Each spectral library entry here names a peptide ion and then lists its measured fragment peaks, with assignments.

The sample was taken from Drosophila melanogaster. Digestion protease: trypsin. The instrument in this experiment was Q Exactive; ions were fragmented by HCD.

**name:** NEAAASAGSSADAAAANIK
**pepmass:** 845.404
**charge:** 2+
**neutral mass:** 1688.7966
Peak m/z;Relative intensity;Ion
1375.677;11;y16
1304.643;21;y15
1233.605;36;y14
1146.575;27;y13
1075.538;51;y12
1018.516;14;y11
931.489;16;y10
773.428;9;
658.389;22;y7
587.353;14;y6
526.226;17;b6-H2O
516.313;25;y5
509.197;9;
457.205;12;b5
455.189;14;
445.277;23;y4
440.174;8;b5-NH3
438.160;11;
412.184;11;
386.167;42;b4
374.240;18;y3
369.139;17;b4-NH3
341.146;13;
315.130;99;b3
304.162;8;
298.103;16;b3-NH3
297.118;11;b3-H2O
283.140;8;
260.197;8;y2
251.102;11;
244.093;100;b2
227.065;8;b2-NH3
226.082;14;b2-H2O
216.098;19;a2
199.071;8;
186.089;9;internal-AN
147.113;10;y1
143.081;15;internal-AA
138.055;8;
129.102;11;y1-H2O
END
Match confidence: 99%

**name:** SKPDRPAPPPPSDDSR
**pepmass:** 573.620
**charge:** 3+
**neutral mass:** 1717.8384
Peak m/z;Relative intensity;Ion
1242.575;12;
1135.536;8;y11
1127.544;3;
967.446;4;y9
870.396;11;y8
849.463;3;b8
773.341;27;y7
752.362;77;y14++
743.855;5;y14-NH3++
743.358;3;y14-H2O++
731.385;3;
724.412;4;
676.288;23;y6
646.324;8;y12++
634.330;6;internal-PDRPAP
537.279;11;internal-PDRPA
522.287;3;b10++
509.282;3;
484.227;5;y9++
473.759;9;b9++
435.702;4;y8++
425.232;12;b8++
411.234;3;
387.175;4;y7++
377.177;7;y3
369.187;9;internal-PDR
366.195;7;
341.189;4;b6++
317.669;17;
262.151;42;y2
216.134;13;b2
198.123;6;b2-H2O
175.119;5;y1
171.112;3;
147.112;3;
136.076;3;
129.102;100;
126.055;3;
115.086;3;
110.071;8;
END
Match confidence: 99%